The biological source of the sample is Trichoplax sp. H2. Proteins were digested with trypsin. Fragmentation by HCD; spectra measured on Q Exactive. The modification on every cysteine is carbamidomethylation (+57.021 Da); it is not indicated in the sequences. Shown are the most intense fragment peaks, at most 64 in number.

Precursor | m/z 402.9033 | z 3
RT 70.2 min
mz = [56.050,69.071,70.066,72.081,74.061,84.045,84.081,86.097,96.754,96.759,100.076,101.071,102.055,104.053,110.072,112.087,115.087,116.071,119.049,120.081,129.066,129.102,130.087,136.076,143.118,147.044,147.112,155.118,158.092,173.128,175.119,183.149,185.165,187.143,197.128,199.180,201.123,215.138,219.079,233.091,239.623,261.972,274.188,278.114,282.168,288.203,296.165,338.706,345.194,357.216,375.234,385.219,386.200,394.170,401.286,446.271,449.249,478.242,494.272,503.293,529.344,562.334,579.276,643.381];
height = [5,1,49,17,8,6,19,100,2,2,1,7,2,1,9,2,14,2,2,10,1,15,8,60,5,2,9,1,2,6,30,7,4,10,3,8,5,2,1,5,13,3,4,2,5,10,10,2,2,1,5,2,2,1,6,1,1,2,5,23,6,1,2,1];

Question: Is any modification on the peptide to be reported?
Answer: No, none to report.

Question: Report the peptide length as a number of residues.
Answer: A total of 11 residues.

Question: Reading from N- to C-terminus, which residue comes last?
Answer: That is arginine (R).

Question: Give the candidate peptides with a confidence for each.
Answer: KHDIPIGASIR
Probability: 0.99

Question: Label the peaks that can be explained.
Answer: 70.07 [immonium P] | 84.08 [immonium K-NH3] | 86.10 [immonium L/I] | 101.07 [int GA-CO] | 110.07 [immonium H] | 112.09 [immonium R-NH3] | 129.07 [int GA] | 158.09 [y1-NH3] | 173.13 [int SI-CO] | 175.12 [y1] | 201.12 [int SI] | 288.20 [y2] | 296.17 [b5++] | 357.22 [y7++] | 375.23 [y3] | 446.27 [y4] | 494.27 [b4] | 503.29 [y5]